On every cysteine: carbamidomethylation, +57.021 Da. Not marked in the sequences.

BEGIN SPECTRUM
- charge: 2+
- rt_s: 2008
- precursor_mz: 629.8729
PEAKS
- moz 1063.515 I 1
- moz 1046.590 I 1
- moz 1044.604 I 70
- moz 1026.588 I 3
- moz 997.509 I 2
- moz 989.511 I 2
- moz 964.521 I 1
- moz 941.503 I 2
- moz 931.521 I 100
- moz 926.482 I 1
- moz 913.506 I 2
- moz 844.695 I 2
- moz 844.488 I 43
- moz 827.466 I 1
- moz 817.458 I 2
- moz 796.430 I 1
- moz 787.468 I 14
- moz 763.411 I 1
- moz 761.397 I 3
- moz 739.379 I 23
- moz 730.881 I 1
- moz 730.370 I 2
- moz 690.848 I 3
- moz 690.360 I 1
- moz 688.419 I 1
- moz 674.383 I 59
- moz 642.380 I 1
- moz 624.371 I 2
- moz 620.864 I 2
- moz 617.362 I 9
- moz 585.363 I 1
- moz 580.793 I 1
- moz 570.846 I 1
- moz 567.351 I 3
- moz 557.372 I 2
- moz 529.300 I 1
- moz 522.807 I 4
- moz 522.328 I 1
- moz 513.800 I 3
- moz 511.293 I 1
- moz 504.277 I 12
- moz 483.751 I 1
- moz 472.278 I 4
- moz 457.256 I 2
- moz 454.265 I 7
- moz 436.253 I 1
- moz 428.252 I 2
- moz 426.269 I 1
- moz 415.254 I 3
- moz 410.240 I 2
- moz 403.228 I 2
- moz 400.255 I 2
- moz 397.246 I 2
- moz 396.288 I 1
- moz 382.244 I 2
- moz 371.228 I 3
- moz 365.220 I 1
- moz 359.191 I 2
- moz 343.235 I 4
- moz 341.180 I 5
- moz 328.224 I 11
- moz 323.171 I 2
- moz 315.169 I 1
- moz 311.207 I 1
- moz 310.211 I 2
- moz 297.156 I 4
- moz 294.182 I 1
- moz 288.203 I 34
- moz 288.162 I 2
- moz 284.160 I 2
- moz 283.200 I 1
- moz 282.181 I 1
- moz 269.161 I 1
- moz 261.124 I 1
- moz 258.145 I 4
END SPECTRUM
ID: TLLSGLGITDLR
Est. probability: 0.99
Chemical formula: C55H99N15O18
Monoisotopic mass: 1257.7293 Da
Precursor mass error: +1.6 ppm
Share of listed intensity explained: 80%
Backbone bonds with an ion: 9 of 11
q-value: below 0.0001
From protein: Ankyrin repeat protein (MXAN_0285, Q1DFK8)
Protein positions: 106-117
Organism: Myxococcus xanthus
Measured neutral mass: 1257.731 Da
Residues the ladder does not order: T1-L2, L11-R12
Fragment assignments: 258.145 internal-LSG; 288.203 y2; 310.211 b3-H2O; 315.169 internal-SGLG; 328.224 b3; 371.228 internal-LLSG; 397.246 b4-H2O; 403.228 y3; 415.254 b4; 454.265 b5-H2O; 457.256 y9-H2O++; 472.278 b5; 504.277 y4; 513.800 y10-H2O++; 522.807 y10++; 567.351 b6-H2O; 585.363 b6; 617.362 y5; 620.864 p-H2O++; 624.371 b7-H2O; 642.380 b7; 674.383 y6; 787.468 y7; 827.466 y8-NH3; 844.488 y8; 913.506 y9-H2O; 931.521 y9; 1026.588 y10-H2O; 1044.604 y10

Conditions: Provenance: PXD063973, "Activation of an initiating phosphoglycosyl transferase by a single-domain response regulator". This one is from Myxococcus xanthus DK 1622. Sample conditions: strain: DK1622 background; material: cells. Proteins were digested with trypsin. Data were collected with HCD fragmentation on Orbitrap Exploris 480.